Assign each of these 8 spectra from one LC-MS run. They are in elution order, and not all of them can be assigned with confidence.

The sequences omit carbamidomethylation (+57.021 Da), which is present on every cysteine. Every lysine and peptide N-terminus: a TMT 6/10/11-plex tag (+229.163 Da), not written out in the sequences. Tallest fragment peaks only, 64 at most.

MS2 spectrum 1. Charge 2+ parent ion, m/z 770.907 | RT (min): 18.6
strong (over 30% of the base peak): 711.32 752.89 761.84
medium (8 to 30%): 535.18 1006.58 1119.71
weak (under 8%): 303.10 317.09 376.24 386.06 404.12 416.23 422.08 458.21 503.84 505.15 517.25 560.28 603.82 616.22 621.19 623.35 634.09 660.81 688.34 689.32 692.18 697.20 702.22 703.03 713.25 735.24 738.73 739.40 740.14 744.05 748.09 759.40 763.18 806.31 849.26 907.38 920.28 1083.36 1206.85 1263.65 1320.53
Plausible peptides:
1. DLYANTVLSGGTT: high
Termini: one end was not made by the enzyme
Matched peaks: {"y5-H2O": 404.12, "y5": 422.08, "y6-H2O": 517.25, "y6": 535.18, "b3": 621.19, "b4": 692.18, "precursor-H2O²⁺": 761.84, "b6": 907.38, "y10": 920.28, "b7": 1006.58, "b8": 1119.71}

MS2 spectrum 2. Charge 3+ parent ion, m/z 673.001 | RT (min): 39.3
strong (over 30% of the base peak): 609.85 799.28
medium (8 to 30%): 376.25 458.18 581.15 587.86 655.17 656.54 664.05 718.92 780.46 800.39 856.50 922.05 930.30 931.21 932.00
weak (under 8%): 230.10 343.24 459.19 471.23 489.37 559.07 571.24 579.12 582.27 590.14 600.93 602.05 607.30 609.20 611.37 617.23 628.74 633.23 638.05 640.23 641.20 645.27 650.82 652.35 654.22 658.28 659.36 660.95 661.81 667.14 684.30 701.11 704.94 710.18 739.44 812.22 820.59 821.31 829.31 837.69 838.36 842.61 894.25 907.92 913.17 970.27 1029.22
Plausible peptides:
1. LDILDTAGQEEFGAMR plus a sodium ion in place of a proton (+21.982 Da), site not determined: fairly high
Matched peaks: {"b2": 458.18, "b2 13C": 459.19, "y10²⁺": 559.07, "b3": 571.24, "y5": 581.15, "y5 13C": 582.27, "y11²⁺": 609.85, "b10²⁺": 654.22, "b4": 684.30, "y6": 710.18, "b11²⁺": 718.92, "y14²⁺": 780.46, "b5": 799.28, "b5 13C": 800.39, "b14²⁺": 856.50, "b15²⁺": 922.05}

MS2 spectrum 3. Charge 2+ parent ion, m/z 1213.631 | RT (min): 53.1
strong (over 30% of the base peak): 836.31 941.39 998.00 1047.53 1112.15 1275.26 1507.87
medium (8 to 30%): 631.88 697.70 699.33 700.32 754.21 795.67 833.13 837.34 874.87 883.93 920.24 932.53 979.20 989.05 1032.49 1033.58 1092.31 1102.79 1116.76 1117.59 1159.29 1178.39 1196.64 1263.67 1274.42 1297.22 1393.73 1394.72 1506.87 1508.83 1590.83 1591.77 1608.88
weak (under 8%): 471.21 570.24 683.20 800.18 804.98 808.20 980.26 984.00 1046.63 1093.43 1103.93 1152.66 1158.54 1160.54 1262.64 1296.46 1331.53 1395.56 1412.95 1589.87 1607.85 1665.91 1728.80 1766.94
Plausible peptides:
1. LQVEHPVTEMITGTDLVEW: high
Taxon: Homo sapiens
Termini: one end was not made by the enzyme
Matched peaks: {"b2": 471.21, "b3": 570.24, "b9²⁺": 631.88, "b4": 699.33, "b11²⁺": 754.21, "b13²⁺": 833.13, "b5": 836.31, "b5 13C": 837.34, "y8": 920.24, "b15²⁺": 941.39, "b16²⁺": 998.00, "b7": 1032.49, "y9": 1033.58, "b17²⁺": 1047.53, "b8-NH3": 1116.76, "b9": 1262.64, "b10": 1393.73, "b11": 1506.87, "b12-H2O": 1589.87, "y14": 1590.83, "y14 13C": 1591.77, "b12": 1607.85}

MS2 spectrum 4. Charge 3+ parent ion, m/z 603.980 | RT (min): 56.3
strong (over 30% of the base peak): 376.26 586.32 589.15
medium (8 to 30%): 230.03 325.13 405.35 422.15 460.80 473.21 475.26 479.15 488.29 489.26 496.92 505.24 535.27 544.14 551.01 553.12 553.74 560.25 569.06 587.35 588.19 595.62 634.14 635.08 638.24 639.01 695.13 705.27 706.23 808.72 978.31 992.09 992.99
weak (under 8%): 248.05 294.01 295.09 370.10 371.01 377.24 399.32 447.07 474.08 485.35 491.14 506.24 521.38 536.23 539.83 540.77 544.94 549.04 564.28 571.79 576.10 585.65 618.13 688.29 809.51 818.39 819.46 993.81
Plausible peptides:
1. EFNEDGALAVLQQF: fairly high
Taxon: Homo sapiens
Termini: one end was not made by the enzyme
Matched peaks: {"y2": 294.01, "y3": 422.15, "b7²⁺": 496.92, "y4": 535.27, "b8-H2O²⁺": 544.14, "b8²⁺": 553.12, "b9²⁺": 589.15, "y5": 634.14, "y5 13C": 635.08, "b10²⁺": 638.24, "y6-NH3": 688.29, "b11²⁺": 695.13, "y6": 705.27, "y7": 818.39}

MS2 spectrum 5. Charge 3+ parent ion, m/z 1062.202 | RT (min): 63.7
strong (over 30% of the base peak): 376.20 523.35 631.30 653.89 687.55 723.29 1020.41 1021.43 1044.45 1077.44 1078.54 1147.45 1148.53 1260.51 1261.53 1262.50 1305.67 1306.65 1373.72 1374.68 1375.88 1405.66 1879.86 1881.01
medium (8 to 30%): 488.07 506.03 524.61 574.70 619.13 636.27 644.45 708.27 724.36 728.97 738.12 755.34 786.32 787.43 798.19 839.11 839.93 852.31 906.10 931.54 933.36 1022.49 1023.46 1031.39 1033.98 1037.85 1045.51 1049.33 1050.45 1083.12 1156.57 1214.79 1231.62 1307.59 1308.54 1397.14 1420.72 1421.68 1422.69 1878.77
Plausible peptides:
1. QN(deam)QDAFDVIITDSSDPMGPAESLFK: low
2. QNQ(deam)DAFDVIITDSSDPMGPAESLFK: very low
3. QNQDAFDVIITDSSDPMGPAESLFK at M+1: very low
4. Q(deam)NQDAFDVIITDSSDPMGPAESLFK: very low
Taxon: Homo sapiens
Matched peaks (best match): {"y1": 376.20, "y2": 523.35, "b8²⁺": 574.70, "b9²⁺": 631.30, "y3": 636.27, "y4": 723.29, "b5": 787.43, "y13²⁺": 798.19, "y5": 852.31, "y15²⁺": 906.10, "b15-H2O²⁺": 931.54, "y7": 1020.41, "a7": 1021.43, "b7-H2O": 1031.39, "b7": 1049.33, "y8": 1077.44, "b18²⁺": 1083.12, "b21²⁺": 1231.62, "b9": 1261.53, "b9 13C": 1262.50, "y10": 1305.67, "b10": 1374.68, "b10 13C": 1375.88, "y11": 1420.72, "y11 13C": 1421.68, "b15": 1879.86, "b15 13C": 1881.01}

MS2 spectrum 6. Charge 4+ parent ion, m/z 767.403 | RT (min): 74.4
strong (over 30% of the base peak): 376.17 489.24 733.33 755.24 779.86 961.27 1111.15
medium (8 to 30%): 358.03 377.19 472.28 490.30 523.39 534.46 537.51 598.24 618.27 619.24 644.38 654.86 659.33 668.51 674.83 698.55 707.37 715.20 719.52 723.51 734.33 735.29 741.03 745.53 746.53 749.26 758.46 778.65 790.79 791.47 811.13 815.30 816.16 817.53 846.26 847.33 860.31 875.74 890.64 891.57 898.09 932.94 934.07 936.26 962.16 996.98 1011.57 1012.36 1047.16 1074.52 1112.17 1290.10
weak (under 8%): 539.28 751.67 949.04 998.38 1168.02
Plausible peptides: no peptide assigned

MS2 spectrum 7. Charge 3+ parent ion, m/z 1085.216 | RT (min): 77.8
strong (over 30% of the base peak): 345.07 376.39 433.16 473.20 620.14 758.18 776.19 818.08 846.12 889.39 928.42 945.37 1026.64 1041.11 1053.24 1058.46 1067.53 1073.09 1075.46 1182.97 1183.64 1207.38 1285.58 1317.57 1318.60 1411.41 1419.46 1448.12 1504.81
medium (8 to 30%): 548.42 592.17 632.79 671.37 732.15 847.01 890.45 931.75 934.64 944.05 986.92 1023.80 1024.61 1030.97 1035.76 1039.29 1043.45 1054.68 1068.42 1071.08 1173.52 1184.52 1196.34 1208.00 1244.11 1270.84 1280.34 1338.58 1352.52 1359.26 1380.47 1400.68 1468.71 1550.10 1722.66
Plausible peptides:
1. DQFPEVYVPTVFENYVADIEVDGK and a sodium ion in place of a proton (+21.982 Da), position not fixed by the fragments: fairly high
Taxon: Homo sapiens
Matched peaks: {"b1": 345.07, "y1": 376.39, "y2": 433.16, "b2": 473.20, "y3": 548.42, "a3": 592.17, "b3": 620.14, "y5": 776.19, "b5": 846.12, "b5 13C": 847.01, "y6": 889.39, "y6 13C": 890.45, "b6": 945.37, "y16²⁺": 1023.80, "y7": 1026.64, "b18²⁺": 1182.97, "y9": 1196.34, "b8": 1207.38, "y21²⁺": 1317.57, "b22²⁺": 1411.41, "b11": 1504.81}

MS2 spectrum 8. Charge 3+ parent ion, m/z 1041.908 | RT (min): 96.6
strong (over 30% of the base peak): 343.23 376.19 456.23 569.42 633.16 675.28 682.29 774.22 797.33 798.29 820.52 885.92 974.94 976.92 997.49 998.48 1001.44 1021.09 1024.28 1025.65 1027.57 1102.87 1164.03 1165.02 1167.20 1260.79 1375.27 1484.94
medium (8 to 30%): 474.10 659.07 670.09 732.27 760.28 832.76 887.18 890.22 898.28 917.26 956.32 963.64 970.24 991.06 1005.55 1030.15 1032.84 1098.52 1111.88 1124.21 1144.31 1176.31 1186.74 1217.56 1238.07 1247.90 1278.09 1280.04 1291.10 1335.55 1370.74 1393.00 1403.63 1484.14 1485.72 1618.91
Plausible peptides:
1. ILLLDEATSALDTESEAVVQVALDK + a sodium ion in place of a proton (+21.982 Da) (site open): fairly high
Taxon: Homo sapiens
Matched peaks: {"b1": 343.23, "y1": 376.19, "b2": 456.23, "y2-NH3": 474.10, "b3": 569.42, "y4": 675.28, "b4": 682.29, "y5": 774.22, "b5": 797.33, "b5 13C": 798.29, "y13²⁺": 820.52, "y16²⁺": 970.24, "b16²⁺": 976.92, "b7": 997.49, "y7": 1001.44, "b8": 1098.52, "b19²⁺": 1111.88, "y20²⁺": 1164.03, "b22²⁺": 1260.79, "y22²⁺": 1278.09, "y11-NH3": 1370.74}

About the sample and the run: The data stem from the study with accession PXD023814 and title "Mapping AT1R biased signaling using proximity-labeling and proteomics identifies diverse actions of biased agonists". organism=Homo sapiens. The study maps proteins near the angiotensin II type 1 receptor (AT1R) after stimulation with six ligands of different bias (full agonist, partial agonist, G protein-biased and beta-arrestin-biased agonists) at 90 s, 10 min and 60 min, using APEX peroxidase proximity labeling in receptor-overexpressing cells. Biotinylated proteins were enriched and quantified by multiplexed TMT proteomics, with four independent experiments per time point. Protease used: trypsin. Fragmentation technique: CID. Expect fragment mass errors of up to 0.5 m/z.